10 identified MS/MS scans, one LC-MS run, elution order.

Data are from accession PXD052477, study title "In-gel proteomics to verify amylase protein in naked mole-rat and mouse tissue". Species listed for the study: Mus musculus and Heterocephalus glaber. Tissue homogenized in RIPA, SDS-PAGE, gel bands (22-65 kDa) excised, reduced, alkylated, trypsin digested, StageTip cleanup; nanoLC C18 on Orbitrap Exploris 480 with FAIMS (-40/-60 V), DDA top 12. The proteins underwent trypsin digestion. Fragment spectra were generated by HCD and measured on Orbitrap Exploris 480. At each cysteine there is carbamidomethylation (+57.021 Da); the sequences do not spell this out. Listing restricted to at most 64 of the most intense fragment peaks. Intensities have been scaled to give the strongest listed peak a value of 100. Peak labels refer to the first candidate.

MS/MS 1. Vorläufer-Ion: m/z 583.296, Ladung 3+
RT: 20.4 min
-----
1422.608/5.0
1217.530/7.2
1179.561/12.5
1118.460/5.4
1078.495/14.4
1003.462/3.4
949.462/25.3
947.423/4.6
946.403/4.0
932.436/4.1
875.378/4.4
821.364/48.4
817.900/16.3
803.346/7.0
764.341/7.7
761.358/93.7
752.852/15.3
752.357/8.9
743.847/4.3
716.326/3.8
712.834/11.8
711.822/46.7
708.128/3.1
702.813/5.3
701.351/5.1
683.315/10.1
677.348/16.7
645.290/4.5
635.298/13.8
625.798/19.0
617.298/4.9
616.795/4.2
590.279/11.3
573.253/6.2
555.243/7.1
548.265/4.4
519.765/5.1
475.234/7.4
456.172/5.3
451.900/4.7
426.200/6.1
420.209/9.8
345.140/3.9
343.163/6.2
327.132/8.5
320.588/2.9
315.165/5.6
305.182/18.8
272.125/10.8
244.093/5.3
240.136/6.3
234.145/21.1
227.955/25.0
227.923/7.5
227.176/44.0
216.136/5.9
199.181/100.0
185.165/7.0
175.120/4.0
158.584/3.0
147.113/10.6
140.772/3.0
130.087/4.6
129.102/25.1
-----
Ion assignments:
- 199.181: a2
- 761.358: y15(2+)
- 821.364: y8
- 711.822: y14(2+)
- 227.176: b2
- 949.462: y9
- 129.102: y1-H2O
- 234.145: y2
- 625.798: y12(2+)
- 305.182: y3
- 817.900: y16(2+)
- 752.852: y15-NH3(2+)
- 1078.495: y10
- 635.298: y6
- 1179.561: y11
- 590.279: y11(2+)
- 272.125: internal VGD
- 147.113: y1
- 683.315: y13(2+)
- 420.209: y4
- 752.357: y15-H2O(2+)
- 327.132: internal ESQ-H2O
- 764.341: y7
- 475.234: y9(2+)
- 803.346: y8-H2O
- 343.163: internal VGDA
- 216.136: y2-H2O
- 315.165: internal EKG
- 244.093: internal QD
- 702.813: y14-H2O(2+)
- 617.298: y6-H2O
- 130.087: y1-NH3
- 548.265: y5
- 616.795: y12-H2O(2+)
- 932.436: y9-NH3
- 345.140: internal ESQ
Ranking:
- IIVGDATEKGESQDASK, 99%
Modified residues: none | Intensity explained: 79% | Neutral mass: 1746.866 Da

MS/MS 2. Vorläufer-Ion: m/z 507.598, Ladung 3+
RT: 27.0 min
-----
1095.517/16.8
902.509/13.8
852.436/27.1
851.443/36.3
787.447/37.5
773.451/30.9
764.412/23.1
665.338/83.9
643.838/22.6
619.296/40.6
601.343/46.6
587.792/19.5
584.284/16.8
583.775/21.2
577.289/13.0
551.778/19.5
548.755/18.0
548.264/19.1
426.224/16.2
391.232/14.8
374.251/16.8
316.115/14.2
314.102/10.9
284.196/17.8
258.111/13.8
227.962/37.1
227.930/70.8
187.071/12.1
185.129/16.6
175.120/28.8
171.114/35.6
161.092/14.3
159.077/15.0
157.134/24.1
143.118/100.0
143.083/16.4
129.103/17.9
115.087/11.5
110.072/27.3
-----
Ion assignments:
- 143.118: a2
- 665.338: y6
- 601.343: y6-CH4SO
- 619.296: y12(2+)
- 787.447: y8-CH4SO
- 851.443: y8
- 171.114: b2
- 175.120: y1
- 157.134: internal LA-CO
- 764.412: y7
- 583.775: y11(2+)
- 551.778: y11-CH4SO(2+)
- 548.264: y10(2+)
- 284.196: b3
- 1095.517: y10
- 374.251: y3
- 185.129: internal LA
- 143.083: internal AA
- 426.224: y8(2+)
- 159.077: internal AD-CO
- 316.115: internal ADE
- 258.111: internal AAD
- 187.071: internal AD
- 115.087: internal AA-CO
Ranking:
- GILAADESVGSM[+15.9949]AKR, 99%
Modified residues: oxidation on M12 | Intensity explained: 66% | Neutral mass: 1519.772 Da

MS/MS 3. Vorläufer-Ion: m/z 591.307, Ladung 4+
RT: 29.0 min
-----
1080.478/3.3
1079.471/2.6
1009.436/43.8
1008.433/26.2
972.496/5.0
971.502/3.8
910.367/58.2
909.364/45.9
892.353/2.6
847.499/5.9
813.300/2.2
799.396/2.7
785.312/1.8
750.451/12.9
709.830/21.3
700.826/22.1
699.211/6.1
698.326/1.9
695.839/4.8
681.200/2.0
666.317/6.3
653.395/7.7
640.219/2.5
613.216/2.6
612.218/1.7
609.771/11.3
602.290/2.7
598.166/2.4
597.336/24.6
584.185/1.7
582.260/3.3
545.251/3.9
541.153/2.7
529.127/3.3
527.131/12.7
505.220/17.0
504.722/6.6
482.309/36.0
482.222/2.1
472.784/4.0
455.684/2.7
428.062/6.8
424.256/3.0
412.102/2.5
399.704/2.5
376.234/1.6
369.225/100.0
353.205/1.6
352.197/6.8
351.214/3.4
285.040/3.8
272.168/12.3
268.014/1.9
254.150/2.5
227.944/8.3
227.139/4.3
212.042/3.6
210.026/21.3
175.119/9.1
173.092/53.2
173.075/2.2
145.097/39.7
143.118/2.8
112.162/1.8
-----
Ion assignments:
- 700.826: b13-H2O(2+)
- 709.830: b13(2+)
- 750.451: y7
- 609.771: b11(2+)
- 653.395: y6
- 666.317: b12(2+)
- 847.499: y8
- 472.784: y9(2+)
- 545.251: b10(2+)
- 424.256: y8(2+)
- 602.290: b6
Ranking:
- AGTRTDSREDEISPPPPNPVVK, 90%
Modified residues: none | Intensity explained: 14% | Neutral mass: 2361.199 Da

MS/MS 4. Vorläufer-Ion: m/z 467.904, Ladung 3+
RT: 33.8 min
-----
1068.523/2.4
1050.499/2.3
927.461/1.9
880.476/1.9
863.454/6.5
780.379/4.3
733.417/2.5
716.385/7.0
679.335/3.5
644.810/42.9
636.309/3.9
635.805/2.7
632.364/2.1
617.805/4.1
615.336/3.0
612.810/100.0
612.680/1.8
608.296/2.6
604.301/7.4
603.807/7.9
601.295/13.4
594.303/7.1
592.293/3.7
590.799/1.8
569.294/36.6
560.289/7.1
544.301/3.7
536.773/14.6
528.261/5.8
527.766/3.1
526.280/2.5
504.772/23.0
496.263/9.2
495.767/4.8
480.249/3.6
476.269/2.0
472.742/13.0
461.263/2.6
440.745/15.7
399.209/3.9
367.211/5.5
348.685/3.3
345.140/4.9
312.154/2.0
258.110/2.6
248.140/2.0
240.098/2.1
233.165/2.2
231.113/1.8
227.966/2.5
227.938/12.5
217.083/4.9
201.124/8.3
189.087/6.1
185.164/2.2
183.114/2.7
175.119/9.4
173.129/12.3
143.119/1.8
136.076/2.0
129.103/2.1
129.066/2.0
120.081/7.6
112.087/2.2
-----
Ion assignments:
- 612.810: y10-CH4SO(2+)
- 644.810: y10(2+)
- 569.294: y9-CH4SO(2+)
- 504.772: y8-CH4SO(2+)
- 440.745: y7-CH4SO(2+)
- 536.773: y8(2+)
- 601.295: y9(2+)
- 472.742: y7(2+)
- 173.129: a2
- 175.119: y1
- 201.124: b2
- 120.081: Imm-F
- 528.261: y8-NH3(2+)
- 367.211: y6-CH4SO(2+)
- 345.140: internal SEQ
- 780.379: y6-NH3
- 399.209: y6(2+)
- 636.309: y10-H2O(2+) isotope
- 592.293: y9-H2O(2+)
- 679.335: y5-NH3
- 348.685: y5(2+)
- 527.766: y8-H2O(2+)
- 183.114: b2-H2O
- 635.805: y10-H2O(2+)
- 461.263: y3-NH3
- 608.296: y4-NH3
- 733.417: y6-CH4SO
- 112.087: Imm-R-NH3
- 632.364: y5-CH4SO
- 312.154: b3-H2O
- 880.476: y7-CH4SO
- 927.461: y7-NH3
Ranking:
- ISEQFTAM[+15.9949]FRR, 99%
Modified residues: oxidation on M8 | Intensity explained: 73% | Neutral mass: 1400.690 Da

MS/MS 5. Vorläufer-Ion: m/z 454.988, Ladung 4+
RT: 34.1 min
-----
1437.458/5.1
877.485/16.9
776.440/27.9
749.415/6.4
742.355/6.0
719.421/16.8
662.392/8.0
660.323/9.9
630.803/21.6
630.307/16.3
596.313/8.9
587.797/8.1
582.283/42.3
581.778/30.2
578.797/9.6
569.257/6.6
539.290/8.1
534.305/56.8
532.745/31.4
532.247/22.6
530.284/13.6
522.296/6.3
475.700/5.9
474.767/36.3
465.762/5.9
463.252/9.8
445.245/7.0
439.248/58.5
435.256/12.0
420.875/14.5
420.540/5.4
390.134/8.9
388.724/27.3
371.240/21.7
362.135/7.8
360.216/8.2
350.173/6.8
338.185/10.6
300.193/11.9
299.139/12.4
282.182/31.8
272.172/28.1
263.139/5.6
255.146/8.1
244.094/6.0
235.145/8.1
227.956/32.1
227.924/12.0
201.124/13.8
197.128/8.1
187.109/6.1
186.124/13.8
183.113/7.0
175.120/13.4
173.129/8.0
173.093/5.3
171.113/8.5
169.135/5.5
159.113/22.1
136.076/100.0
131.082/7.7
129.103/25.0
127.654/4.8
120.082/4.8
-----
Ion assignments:
- 136.076: Imm-Y
- 439.248: y8(2+)
- 534.305: y4
- 474.767: y9(2+)
- 282.182: b3-H2O
- 272.172: y2
- 776.440: y7
- 388.724: y7(2+)
- 159.113: internal SV-CO
- 371.240: y3
- 877.485: y8
- 719.421: y6
- 201.124: b2
- 186.124: y3(2+)
- 530.284: y10-H2O(2+)
- 175.120: y1
- 300.193: b3
- 463.252: b4
- 596.313: y11(2+)
- 360.216: y6(2+)
- 235.145: internal VY-CO
- 587.797: y11-NH3(2+)
- 255.146: y2-NH3
- 197.128: internal VP
- 539.290: y10(2+)
- 662.392: y5
- 173.129: a2
- 445.245: b4-H2O
- 183.113: b2-H2O
- 350.173: internal SVY
- 187.109: internal SV
- 244.094: internal NE
- 465.762: y9-H2O(2+)
- 263.139: internal VY
- 169.135: internal VP-CO
- 173.093: internal AT
Ranking:
- ISVYYNEATGGKYVPR, 99%
Modified residues: none | Intensity explained: 63% | Neutral mass: 1815.923 Da

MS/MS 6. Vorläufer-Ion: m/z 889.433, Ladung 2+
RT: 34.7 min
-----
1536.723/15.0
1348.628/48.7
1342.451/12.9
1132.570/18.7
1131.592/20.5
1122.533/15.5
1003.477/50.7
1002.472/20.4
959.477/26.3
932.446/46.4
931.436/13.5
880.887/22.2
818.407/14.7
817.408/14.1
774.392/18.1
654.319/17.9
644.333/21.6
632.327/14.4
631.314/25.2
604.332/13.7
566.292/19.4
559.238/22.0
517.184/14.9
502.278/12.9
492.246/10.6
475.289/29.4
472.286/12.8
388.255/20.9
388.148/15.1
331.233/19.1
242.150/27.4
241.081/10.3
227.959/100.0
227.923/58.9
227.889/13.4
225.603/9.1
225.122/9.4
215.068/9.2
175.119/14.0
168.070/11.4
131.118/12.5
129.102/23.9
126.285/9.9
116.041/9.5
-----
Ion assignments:
- 1348.628: y12
- 242.150: b2
- 959.477: y9
- 774.392: y7
- 1122.533: y10
- 1536.723: y14
- 175.119: y1
- 472.286: y4
- 225.122: b2-NH3
Ranking:
- LQTSPEYGQGMNPISR, 90%
Modified residues: none | Intensity explained: 20% | Neutral mass: 1776.851 Da

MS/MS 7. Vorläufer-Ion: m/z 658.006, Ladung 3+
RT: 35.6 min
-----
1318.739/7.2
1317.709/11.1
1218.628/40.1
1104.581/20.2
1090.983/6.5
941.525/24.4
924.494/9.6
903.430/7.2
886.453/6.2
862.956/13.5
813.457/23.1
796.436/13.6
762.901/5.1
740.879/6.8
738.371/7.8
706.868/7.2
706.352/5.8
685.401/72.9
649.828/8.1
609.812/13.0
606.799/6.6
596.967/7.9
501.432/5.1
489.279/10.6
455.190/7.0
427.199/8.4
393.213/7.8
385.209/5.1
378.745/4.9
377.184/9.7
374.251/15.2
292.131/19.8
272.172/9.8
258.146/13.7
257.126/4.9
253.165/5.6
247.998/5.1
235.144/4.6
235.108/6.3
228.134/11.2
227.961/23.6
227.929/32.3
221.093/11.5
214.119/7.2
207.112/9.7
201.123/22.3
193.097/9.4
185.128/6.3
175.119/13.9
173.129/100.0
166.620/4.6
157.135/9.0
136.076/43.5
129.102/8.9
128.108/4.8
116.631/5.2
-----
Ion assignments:
- 173.129: a2
- 685.401: y6
- 136.076: Imm-Y
- 1218.628: y10
- 941.525: y8
- 813.457: y7
- 201.123: b2
- 1104.581: y9
- 292.131: internal YQ
- 374.251: y3
- 175.119: y1
- 258.146: b3
- 796.436: y7-NH3
- 609.812: y10(2+)
- 221.093: internal GY
- 1317.709: y11
- 489.279: y4
- 377.184: internal YVN
- 207.112: internal YA-CO
- 924.494: y8-NH3
- 193.097: internal GY-CO
- 214.119: internal VN
- 455.190: internal GYAY
- 740.879: y12(2+)
- 235.108: internal YA
- 886.453: y15(2+)
- 257.126: internal QQ
Ranking:
- SLGYAYVNYQQPVDAKR, 99%
Modified residues: none | Intensity explained: 69% | Neutral mass: 1970.996 Da

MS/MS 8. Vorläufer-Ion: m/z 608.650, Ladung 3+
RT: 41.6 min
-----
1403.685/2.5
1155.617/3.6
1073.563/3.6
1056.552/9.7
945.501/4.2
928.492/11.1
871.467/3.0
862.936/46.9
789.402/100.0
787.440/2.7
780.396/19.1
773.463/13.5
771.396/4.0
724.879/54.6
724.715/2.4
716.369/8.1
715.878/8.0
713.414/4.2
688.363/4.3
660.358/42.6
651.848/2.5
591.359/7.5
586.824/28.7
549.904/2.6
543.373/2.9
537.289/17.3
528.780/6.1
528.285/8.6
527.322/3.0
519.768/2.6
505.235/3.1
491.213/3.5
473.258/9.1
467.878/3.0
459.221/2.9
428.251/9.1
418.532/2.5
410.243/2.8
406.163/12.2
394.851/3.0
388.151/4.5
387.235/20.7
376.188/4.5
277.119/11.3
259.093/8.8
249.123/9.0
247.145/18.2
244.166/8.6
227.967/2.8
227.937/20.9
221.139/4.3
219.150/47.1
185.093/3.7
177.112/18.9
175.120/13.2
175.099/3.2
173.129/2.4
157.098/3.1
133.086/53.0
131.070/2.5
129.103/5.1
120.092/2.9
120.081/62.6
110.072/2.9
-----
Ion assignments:
- 789.402: y13(2+)
- 120.081: Imm-F
- 724.879: y12(2+)
- 219.150: a2
- 862.936: y14(2+)
- 660.358: y11(2+)
- 586.824: y10(2+)
- 387.235: y6(2+)
- 780.396: y13-H2O(2+)
- 247.145: b2
- 537.289: y9(2+)
- 773.463: y6
- 175.120: y1
- 406.163: internal FEE
- 277.119: internal FE
- 928.492: y8-NH3
- 1056.552: y9-NH3
- 473.258: y8(2+)
- 249.123: internal FE-CO
- 259.093: internal EE
- 528.285: y9-H2O(2+)
- 716.369: y12-NH3(2+)
- 715.878: y12-H2O(2+)
- 528.780: y9-NH3(2+)
- 376.188: b3
- 388.151: internal FEE-H2O
- 1155.617: y10-NH3
- 1073.563: y9
- 505.235: b4
- 871.467: y7-NH3
- 543.373: y4
- 651.848: y11-NH3(2+)
Ranking:
- VFEEFVQGDTEVLRR, 99%
Modified residues: none | Intensity explained: 75% | Neutral mass: 1822.928 Da

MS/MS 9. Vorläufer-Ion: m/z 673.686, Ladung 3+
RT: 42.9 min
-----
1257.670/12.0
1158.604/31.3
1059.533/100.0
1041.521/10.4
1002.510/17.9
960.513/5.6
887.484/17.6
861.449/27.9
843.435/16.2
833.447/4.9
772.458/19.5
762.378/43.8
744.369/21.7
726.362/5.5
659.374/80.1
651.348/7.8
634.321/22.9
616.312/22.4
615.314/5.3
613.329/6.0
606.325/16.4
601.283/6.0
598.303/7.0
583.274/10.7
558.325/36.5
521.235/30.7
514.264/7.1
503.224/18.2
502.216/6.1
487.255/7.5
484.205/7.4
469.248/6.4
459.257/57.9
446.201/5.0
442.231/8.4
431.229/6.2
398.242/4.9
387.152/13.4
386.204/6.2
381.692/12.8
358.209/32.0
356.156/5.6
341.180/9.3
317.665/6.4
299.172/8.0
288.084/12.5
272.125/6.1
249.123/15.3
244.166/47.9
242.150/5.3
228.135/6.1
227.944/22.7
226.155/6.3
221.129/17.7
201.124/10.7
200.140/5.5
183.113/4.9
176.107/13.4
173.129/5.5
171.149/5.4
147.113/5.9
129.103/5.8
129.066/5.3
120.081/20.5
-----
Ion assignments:
- 1059.533: y10
- 659.374: y6
- 459.257: y4
- 244.166: y2
- 762.378: b8
- 558.325: y5
- 358.209: y3
- 1158.604: y11
- 521.235: b6
- 861.449: b9
- 634.321: b7
- 616.312: b7-H2O
- 744.369: b8-H2O
- 120.081: Imm-F
- 772.458: y7
- 503.224: b6-H2O
- 1002.510: y9
- 221.129: a2
- 887.484: y8
- 606.325: a7
- 843.435: b9-H2O
- 249.123: b2
- 387.152: internal VGDD
- 288.084: internal GDD
- 1257.670: y12
- 201.124: internal TV
- 1041.521: y10-H2O
- 341.180: y3-NH3
- 442.231: y4-NH3
- 299.172: internal GIQ
- 226.155: y2-H2O
- 272.125: internal VGD
- 228.135: internal QV
- 147.113: y1
- 129.103: y1-H2O
- 960.513: b10
- 200.140: internal QV-CO
- 173.129: internal TV-CO
- 129.066: internal AG
- 242.150: internal IQ
- 446.201: b5-H2O
- 183.113: internal TV-H2O
- 833.447: a9
- 398.242: internal GIQV
Ranking:
- FTGSAGIQVVGDDLTVTNPK, 99%
Modified residues: none | Intensity explained: 84% | Neutral mass: 2018.036 Da

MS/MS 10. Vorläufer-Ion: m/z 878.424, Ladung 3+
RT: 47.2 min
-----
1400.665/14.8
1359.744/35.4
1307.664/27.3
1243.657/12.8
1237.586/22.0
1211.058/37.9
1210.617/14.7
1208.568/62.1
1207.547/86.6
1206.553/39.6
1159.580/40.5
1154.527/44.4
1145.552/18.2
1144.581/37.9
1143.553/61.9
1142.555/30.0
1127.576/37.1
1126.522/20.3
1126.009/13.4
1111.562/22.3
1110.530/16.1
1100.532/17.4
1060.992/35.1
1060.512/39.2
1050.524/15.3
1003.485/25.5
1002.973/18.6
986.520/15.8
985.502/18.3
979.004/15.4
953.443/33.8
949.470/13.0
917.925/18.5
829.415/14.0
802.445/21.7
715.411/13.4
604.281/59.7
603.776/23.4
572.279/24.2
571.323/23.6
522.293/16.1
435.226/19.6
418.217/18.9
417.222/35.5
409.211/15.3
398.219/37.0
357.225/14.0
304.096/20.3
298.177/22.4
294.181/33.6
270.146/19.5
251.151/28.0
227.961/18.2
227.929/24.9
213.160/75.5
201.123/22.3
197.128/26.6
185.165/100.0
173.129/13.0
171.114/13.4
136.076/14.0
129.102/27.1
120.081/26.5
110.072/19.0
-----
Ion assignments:
- 185.165: a2
- 213.160: b2
- 1154.527: y20(2+)
- 1211.058: y21(2+)
- 953.443: y16(2+)
- 294.181: y2
- 129.102: y1-H2O
- 120.081: Imm-F
- 1237.586: y10
- 304.096: internal GMD
- 110.072: Imm-H
- 1002.973: y17(2+)
- 917.925: y15(2+)
- 985.502: y8
- 1100.532: y9
- 522.293: y4
- 409.211: y3
- 1400.665: y11
- 136.076: Imm-Y
- 1126.009: y19(2+)
Ranking:
- IVIGMDVAASEFYHDGKYDLDFK, 99%
Modified residues: none | Intensity explained: 33% | Neutral mass: 2632.250 Da